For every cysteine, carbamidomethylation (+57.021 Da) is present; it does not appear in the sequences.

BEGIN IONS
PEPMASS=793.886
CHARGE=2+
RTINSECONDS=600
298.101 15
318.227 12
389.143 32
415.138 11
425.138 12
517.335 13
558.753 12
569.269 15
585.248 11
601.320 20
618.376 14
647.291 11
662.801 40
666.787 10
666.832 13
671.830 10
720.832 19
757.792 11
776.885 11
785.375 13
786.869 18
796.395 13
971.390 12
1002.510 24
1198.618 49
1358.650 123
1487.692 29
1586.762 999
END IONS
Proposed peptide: VECPVCHSTVTAVK (confidence 99%)
Mods: only the fixed ones | Molecular formula: C66H111N19O22S2 | Monoisotopic mass: 1585.7592 Da | Share of listed intensity explained: 84% | Cleavages seen: 8 of 13 | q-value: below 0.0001 | Protein match: Uncharacterized protein (Amuc_2123, B2UPQ4) | Protein's organism: Akkermansia muciniphila
Peaks accounted for:
  389.143 b3
  517.335 y5
  585.248 b10++
  618.376 y6
  720.832 b13++
  785.375 prec-NH3++
  1002.510 y9
  1198.618 y11
  1358.650 y12
  1487.692 y13
  1586.762 prec

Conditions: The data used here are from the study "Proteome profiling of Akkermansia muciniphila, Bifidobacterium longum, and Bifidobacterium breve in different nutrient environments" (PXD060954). organism=Akkermansia muciniphila ATCC BAA-835. Conditions of this sample: strain: ATCC BAA-835; treatment: monoculture; medium: BHI base medium; material: cell pellet; time: 24 h. Protein digestion was performed with trypsin. For these measurements the instrument was timsTOF Pro.